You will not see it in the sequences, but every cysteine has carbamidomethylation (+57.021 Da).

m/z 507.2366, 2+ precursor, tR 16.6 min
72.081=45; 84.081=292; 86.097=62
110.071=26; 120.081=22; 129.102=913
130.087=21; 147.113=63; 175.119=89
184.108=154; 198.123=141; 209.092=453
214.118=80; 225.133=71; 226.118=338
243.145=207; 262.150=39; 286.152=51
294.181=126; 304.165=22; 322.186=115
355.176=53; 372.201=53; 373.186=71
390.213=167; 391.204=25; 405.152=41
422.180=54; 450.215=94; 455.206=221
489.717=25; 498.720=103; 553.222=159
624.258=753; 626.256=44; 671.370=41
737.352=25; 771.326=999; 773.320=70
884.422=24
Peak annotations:
84.081  immonium K-NH3
120.081  immonium F
175.119  y1+
225.133  b2-H2O+
226.118  b2-NH3+
243.145  b2+
262.150  y2+
372.201  b3-H2O+
373.186  b3-NH3+
390.213  b3+
405.152  y3-NH3+
422.180  y3+
450.215  y7++
498.720  prec-NH3++
553.222  y4+
624.258  y5+
771.326  y6+
ID: NKFAMCSR 99%
Matched intensity: 56%
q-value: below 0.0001
Precursor neutral mass: 1012.459 Da
Residues the ladder does not order: none

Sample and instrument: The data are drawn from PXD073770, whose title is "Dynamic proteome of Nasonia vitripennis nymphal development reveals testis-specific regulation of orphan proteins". The sample was taken from Nasonia vitripennis. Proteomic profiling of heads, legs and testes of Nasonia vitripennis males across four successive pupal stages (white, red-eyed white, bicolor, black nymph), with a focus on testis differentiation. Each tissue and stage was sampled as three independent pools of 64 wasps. Enzyme: trypsin. The mass spectrometer was Q Exactive HF.